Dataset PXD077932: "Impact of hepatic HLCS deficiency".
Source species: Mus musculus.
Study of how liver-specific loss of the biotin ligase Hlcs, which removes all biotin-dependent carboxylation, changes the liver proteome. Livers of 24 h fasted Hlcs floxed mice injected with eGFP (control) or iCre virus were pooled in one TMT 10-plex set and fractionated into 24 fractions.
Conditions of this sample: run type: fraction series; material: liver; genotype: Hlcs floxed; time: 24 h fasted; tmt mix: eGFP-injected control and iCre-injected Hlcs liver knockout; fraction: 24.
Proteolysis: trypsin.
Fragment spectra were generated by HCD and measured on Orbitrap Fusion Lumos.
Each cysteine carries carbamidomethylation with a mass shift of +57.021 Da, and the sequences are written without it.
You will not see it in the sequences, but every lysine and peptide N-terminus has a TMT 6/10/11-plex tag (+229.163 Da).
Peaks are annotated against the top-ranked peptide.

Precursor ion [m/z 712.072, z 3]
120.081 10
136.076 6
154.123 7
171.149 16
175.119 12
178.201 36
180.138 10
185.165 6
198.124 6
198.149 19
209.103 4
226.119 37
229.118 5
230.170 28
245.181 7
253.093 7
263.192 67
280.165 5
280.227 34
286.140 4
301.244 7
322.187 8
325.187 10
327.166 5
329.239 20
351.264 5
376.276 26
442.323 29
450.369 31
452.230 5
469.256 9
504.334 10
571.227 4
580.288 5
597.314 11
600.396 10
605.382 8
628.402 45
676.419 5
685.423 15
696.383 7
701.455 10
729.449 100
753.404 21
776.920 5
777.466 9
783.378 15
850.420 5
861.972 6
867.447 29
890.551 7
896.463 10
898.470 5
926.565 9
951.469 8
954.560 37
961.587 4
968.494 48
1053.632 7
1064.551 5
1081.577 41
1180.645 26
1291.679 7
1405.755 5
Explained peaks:
120.081: imm. F
175.119: y1
198.124: int(PQ-CO)
226.119: int(PQ)
230.170: intact tag
301.244: a1
322.187: y2
325.187: int(PQV)
327.166: int(TPQ)
329.239: b1
442.323: b2
452.230: y3-NH3
469.256: y3
580.288: y4-NH3
597.314: y4
628.402: b3
696.383: y5
701.455: a4
729.449: b4
753.404: y6
850.420: y7-NH3
867.447: y7
926.565: a6
951.469: y8-NH3
954.560: b6
968.494: y8
1053.632: b7
1064.551: y9-NH3
1081.577: y9
1180.645: y10
1291.679: y11-NH3
1405.755: y12
Ranking:
- VLWTPQVLTNGVQFFR (99%)
Share of listed intensity explained: 60%
Bonds covered: 14 of 15
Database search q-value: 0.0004
Source protein: Galactose mutarotase (Galm, Q8K157)
Order not shown by the fragments: P5-Q6